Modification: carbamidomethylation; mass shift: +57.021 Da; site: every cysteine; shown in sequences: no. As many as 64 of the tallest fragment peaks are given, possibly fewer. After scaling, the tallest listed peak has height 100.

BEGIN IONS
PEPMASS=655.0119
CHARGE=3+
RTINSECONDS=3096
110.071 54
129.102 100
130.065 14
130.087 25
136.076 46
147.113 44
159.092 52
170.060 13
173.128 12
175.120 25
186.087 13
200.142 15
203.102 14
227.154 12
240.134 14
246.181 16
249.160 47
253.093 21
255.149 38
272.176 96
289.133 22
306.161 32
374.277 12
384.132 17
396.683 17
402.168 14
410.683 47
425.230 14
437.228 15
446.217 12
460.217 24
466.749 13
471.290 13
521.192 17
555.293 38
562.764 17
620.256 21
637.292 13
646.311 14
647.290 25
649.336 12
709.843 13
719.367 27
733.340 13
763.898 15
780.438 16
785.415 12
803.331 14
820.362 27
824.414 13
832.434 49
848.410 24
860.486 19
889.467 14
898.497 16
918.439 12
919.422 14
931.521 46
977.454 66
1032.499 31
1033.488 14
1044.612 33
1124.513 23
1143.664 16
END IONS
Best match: WIHDMHVIANEKDKVK
Certainty: high, 99%
Formula: C88H139N25O24S | Calculated mass: 1962.0146 Da | Mass error: -0.3 ppm | Share of listed intensity explained: 54% | Bond coverage: 9 of 15 | Residues the ladder does not order: W1-I2, D4-H6, N10-D13
Fragment annotation: 129.102: y1-H2O | 272.176: a2 | 110.071: imm H | 159.092: imm W | 832.434: y14++ | 410.683: b6++ | 931.521: y8 | 147.113: y1 | 555.293: y14+++ | 1044.612: y9 | 1032.499: b8 | 820.362: b6 | 130.087: y1-NH3 | 460.217: b7++ | 253.093: internal-HD | 860.486: y7 | 384.132: internal-HDM | 521.192: internal-HDMH | 1143.664: y10 | 246.181: y2 | 763.898: y13++ | 437.228: b3 | 919.422: b7 | 186.087: internal-AN | 471.290: y4-H2O | 374.277: y3 | 649.336: prec-NH3+++

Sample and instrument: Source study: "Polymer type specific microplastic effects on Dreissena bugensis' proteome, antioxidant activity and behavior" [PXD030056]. Species: Dreissena rostriformis bugensis. Proteolytic enzyme: trypsin. The mass spectrometer was Q Exactive HF-X.